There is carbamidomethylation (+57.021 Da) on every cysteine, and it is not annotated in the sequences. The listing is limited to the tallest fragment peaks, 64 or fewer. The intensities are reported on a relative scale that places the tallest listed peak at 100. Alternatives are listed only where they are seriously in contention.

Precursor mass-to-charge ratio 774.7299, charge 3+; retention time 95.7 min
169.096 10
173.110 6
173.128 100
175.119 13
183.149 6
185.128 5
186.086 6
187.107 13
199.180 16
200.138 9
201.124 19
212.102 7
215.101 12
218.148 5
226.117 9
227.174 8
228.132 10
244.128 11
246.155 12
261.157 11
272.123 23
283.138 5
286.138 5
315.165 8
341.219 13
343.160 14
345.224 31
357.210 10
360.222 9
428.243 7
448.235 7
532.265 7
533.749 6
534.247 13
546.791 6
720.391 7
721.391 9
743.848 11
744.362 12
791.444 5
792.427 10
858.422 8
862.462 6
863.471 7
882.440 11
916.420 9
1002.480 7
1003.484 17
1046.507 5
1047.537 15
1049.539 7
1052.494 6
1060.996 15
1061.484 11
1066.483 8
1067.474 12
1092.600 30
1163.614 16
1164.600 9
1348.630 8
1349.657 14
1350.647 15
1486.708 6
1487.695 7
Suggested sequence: IINITSVVGSTGNPGQM[Oxidation]NYAAAK [60%]
Ions assigned:
169.096 10 unassigned
173.110 6 unassigned
173.128 100 unassigned
175.119 13 unassigned
183.149 6 unassigned
185.128 5 unassigned
186.086 6 unassigned
187.107 13 unassigned
199.180 16 a2
200.138 9 y2-18
201.124 19 y2-17
212.102 7 unassigned
215.101 12 unassigned
218.148 5 y2
226.117 9 unassigned
227.174 8 b2
228.132 10 unassigned
244.128 11 unassigned
246.155 12 unassigned
261.157 11 unassigned
272.123 23 unassigned
283.138 5 unassigned
286.138 5 unassigned
315.165 8 unassigned
341.219 13 b3
343.160 14 unassigned
345.224 31 unassigned
357.210 10 unassigned
360.222 9 y4
428.243 7 unassigned
448.235 7 unassigned
532.265 7 unassigned
533.749 6 y10^2+
534.247 13 unassigned
546.791 6 unassigned
720.391 7 unassigned
721.391 9 unassigned
743.848 11 unassigned
744.362 12 unassigned
791.444 5 unassigned
792.427 10 unassigned
858.422 8 unassigned
862.462 6 unassigned
863.471 7 unassigned
882.440 11 unassigned
916.420 9 unassigned
1002.480 7 unassigned
1003.484 17 unassigned
1046.507 5 unassigned
1047.537 15 unassigned
1049.539 7 unassigned
1052.494 6 unassigned
1060.996 15 unassigned
1061.484 11 unassigned
1066.483 8 y10
1067.474 12 unassigned
1092.600 30 unassigned
1163.614 16 unassigned
1164.600 9 unassigned
1348.630 8 unassigned
1349.657 14 unassigned
1350.647 15 unassigned
1486.708 6 unassigned
1487.695 7 unassigned

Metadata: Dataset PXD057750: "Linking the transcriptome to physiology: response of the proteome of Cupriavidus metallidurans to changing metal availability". Organism of origin: Cupriavidus metallidurans CH34. The sample: medium: Tris-buffered mineral salt medium with sodium gluconate. Digestion enzyme: trypsin. Instrument = Orbitrap Exploris 480; fragmentation = HCD.